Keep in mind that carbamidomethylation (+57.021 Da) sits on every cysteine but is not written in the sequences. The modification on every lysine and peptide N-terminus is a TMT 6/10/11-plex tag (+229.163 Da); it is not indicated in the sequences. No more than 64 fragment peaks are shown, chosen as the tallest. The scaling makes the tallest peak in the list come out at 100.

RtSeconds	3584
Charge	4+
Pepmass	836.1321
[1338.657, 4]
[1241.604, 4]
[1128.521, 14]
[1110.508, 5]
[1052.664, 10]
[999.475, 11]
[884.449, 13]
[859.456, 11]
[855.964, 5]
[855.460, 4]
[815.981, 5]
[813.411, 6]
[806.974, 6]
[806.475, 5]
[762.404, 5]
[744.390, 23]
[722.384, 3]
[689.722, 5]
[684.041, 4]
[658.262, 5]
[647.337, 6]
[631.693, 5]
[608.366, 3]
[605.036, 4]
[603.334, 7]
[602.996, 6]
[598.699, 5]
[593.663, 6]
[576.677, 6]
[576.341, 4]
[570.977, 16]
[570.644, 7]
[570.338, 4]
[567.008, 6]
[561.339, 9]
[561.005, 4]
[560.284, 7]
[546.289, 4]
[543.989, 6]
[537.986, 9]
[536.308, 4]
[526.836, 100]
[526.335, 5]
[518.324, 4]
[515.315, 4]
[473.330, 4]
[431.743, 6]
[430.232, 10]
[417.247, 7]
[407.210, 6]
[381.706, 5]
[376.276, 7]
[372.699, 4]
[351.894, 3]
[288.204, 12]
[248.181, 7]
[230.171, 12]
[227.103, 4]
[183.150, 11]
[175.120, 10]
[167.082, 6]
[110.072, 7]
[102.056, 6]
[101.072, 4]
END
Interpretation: ERPKT(ph)PPS(ph)NLS(ph)PIEDAS(ph)PTEELR
Assignment confidence: 0.98
Modifications: phosphorylation on T5, phosphorylation on S8, phosphorylation on S11 and phosphorylation on S17
Elemental formula: C125[13C]8H223N33[15N]2O56P4
Precursor error: +4.6 ppm
Matched intensity: 48%
Backbone bonds with an ion: 7 of 22
Measured neutral mass: 3340.499 Da
Stretches of unproven order: E1-R2, P3-S17
Fragment ions:
175.12  y1 +R
288.20  y2 +L
417.25  y3 +E
546.29  y4 +E
647.34  y5 +T
744.39  y6 +P
372.70  y6^2
515.32  b2 +ER
407.21  y7-H3PO4^2
884.45  y8-H3PO4
999.48  y9-H3PO4
1128.52  y10-H3PO4
1241.60  y11-H3PO4
1338.66  y12-H3PO4
1052.66  b5-H3PO4
526.84  b5-H3PO4^2
102.06  imm E
230.17  tag ion

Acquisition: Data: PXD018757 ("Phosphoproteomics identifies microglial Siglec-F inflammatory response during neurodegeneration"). Organism(s): Mus musculus. Experimental condition: method: TMT labelled, phosphopeptide enrichment, LC-MS/MS. Protein cleavage by trypsin. The method of fragmentation was HCD.